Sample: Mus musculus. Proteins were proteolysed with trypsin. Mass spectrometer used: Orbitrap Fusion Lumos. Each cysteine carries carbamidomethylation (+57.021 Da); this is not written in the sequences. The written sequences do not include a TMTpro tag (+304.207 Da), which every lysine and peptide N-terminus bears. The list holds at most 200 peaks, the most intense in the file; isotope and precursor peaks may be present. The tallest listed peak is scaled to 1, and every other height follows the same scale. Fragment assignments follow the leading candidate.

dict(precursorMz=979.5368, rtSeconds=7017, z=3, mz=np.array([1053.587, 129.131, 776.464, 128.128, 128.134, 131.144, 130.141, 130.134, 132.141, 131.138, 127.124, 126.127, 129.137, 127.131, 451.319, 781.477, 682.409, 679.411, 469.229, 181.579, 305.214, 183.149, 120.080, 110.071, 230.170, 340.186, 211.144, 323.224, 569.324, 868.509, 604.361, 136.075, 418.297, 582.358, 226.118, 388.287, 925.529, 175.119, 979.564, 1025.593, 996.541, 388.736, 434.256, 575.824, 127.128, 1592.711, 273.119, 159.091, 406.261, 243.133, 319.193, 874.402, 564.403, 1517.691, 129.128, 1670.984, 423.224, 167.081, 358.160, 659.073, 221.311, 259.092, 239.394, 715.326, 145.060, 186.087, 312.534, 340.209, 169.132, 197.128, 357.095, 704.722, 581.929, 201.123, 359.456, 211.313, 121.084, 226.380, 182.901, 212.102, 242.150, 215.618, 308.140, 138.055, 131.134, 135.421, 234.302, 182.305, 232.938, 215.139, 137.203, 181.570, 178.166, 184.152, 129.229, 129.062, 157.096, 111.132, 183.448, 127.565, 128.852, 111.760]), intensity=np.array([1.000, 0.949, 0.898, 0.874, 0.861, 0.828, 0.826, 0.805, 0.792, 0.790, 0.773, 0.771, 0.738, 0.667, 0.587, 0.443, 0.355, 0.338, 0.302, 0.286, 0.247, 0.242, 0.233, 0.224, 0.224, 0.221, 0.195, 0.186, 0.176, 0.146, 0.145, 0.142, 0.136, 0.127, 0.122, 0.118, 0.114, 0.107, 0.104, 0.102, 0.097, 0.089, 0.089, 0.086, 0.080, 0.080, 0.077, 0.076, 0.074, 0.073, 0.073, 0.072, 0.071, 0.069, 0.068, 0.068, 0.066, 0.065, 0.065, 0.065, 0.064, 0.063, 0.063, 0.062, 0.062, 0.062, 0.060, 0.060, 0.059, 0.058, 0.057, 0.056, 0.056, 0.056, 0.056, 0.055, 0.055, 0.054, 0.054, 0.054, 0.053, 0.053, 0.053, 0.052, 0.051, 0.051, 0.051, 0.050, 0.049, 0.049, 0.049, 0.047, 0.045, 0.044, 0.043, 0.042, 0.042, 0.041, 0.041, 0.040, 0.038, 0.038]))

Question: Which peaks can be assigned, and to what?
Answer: 451.319 [y1], 582.358 [y2], 679.411 [y3], 340.209 [y3²⁺], 776.464 [y4], 388.736 [y4²⁺], 406.261 [b1], 569.324 [b2], 682.409 [b3], 781.477 [b4], 868.509 [b5], 925.529 [b6], 1053.587 [b7], 1025.593 [a7], 145.060 [internal SG], 183.149 [internal PL-CO], 186.087 [internal GQ], 197.128 [internal IT-H2O], 211.144 [internal PL], 215.139 [internal IT], 226.118 [internal QP], 243.133 [internal LE], 259.092 [internal EE], 273.119 [internal SGQ], 340.186 [internal PLE], 358.160 [internal EEV], 469.229 [internal PLEE], 136.075 [imm. Y], 305.214 [cleaved tag], 126.127 [reporter ion], 127.124 [reporter ion], 127.128 [reporter ion], 127.131 [reporter ion], 128.128 [reporter ion], 128.134 [reporter ion], 129.128 [reporter ion], 129.131 [reporter ion], 129.137 [reporter ion], 130.134 [reporter ion], 130.141 [reporter ion], 131.134 [reporter ion], 131.138 [reporter ion], 131.144 [reporter ion], 132.141 [reporter ion], 184.152 [internal PL-CO isotope]

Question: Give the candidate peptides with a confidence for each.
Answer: TYLVSGQPLEEVITYYPPMK (99%)